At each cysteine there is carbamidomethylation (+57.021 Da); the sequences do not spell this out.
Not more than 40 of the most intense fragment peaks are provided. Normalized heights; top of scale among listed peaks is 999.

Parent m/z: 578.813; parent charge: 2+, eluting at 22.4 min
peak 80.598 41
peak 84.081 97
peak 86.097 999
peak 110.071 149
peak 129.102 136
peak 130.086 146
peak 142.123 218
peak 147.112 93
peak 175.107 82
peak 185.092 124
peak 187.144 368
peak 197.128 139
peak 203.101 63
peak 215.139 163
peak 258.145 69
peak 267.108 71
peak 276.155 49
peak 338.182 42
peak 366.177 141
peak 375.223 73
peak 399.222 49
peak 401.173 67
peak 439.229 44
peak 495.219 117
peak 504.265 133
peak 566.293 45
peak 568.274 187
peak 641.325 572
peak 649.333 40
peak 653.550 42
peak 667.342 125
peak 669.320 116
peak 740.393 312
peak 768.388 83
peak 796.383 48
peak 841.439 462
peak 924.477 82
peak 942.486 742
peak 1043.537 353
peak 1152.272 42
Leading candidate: ITTTVHEVEK (99%)
PTMs: none
Elemental formula: C50H85N13O18
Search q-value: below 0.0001
From protein: LLGL domain-containing protein (A0A5K4FD99)
Species: Schistosoma mansoni
Observed mass: 1155.611 Da
Order not fixed by the main ion series: none
Explained peaks: 84.081 immonium K-NH3, 86.097 immonium L/I, 110.071 immonium H, 129.102 y1-H2O, 130.086 y1-NH3, 147.112 y1, 175.107 int TT-CO, 185.092 int TT-H2O, 187.144 a2, 197.128 b2-H2O, 203.101 int TT, 215.139 b2, 258.145 y2-H2O, 267.108 int HE, 276.155 y2, 338.182 int TVH, 366.177 int VHE, 375.223 y3, 399.222 b4-H2O, 439.229 int TTVH, 495.219 int HEVE, 504.265 y4, 641.325 y5, 740.393 y6, 841.439 y7, 924.477 y8-H2O, 942.486 y8, 1043.537 y9

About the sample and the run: The sample was sourced from Schistosoma mansoni. The sample: material: esophageal fragment of adult worm; time: adult, 45 days after mouse infection. The proteins had been digested by trypsin. The peptides were measured on Q Exactive HF.